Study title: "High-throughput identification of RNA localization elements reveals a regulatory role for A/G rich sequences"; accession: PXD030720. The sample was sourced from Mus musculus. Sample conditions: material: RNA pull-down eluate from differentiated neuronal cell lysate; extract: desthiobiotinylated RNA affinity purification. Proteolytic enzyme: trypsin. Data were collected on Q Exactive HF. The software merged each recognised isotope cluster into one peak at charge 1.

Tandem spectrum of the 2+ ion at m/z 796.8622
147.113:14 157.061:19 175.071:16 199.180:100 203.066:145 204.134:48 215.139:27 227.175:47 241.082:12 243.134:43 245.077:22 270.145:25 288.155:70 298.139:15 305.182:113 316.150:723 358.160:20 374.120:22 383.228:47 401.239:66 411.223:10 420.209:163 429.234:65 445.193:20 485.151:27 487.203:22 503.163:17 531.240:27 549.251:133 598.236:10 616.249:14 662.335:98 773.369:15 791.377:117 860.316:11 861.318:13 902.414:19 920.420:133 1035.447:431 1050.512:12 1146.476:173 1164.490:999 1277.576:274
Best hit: SDLIEDEELEDTGK (prob. 99%)
PTMs: none
Elemental formula: C65H105N15O31
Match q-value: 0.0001
Protein match: Ubiquitin carboxyl-terminal hydrolase 10 (Usp10, P52479)
Taxon: Mus musculus
Measured neutral mass: 1591.710 Da
Explained peaks: y10 (1164.490) | b3 (316.150) | y9 (1035.447) | y11 (1277.576) | y10-H2O (1146.476) | y4 (420.209) | b2 (203.066) | y5 (549.251) | y8 (920.420) | y7 (791.377) | y3 (305.182) | int(LI-CO) (199.180) | y6 (662.335) | a3 (288.155) | a4 (401.239) | b4 (429.234) | y2 (204.134) | int(LI) (227.175) | int(IE) (243.134) | y5-H2O (531.240) | int(IE-CO) (215.139) | int(IEDE) (487.203) | int(ED) (245.077) | int(EDE) (374.120) | int(IED) (358.160) | y8-H2O (902.414) | int(EDEE) (503.163) | a2 (175.071) | y7-H2O (773.369) | b3-H2O (298.139) | y1 (147.113) | b4-H2O (411.223)